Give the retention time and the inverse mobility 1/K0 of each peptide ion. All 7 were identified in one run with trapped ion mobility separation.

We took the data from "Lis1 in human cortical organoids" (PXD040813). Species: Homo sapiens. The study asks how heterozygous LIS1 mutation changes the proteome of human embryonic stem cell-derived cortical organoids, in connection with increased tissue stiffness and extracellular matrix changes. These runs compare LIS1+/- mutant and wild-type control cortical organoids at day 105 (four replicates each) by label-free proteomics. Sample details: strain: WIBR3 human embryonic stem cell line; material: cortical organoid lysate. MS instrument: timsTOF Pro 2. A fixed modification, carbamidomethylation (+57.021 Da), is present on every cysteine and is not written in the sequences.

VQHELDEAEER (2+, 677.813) RT 11.0 min; 1/K0 = 0.918
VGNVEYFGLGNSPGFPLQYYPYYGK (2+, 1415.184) RT 84.7 min; 1/K0 = 1.321
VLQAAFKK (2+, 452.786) RT 11.6 min; 1/K0 = 0.782
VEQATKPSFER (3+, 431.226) RT 12.0 min; 1/K0 = 0.724
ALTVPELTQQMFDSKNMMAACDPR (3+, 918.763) RT 70.8 min; 1/K0 = 0.985
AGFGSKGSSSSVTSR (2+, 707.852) RT 7.9 min; 1/K0 = 0.986
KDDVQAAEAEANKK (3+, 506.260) RT 8.8 min; 1/K0 = 0.786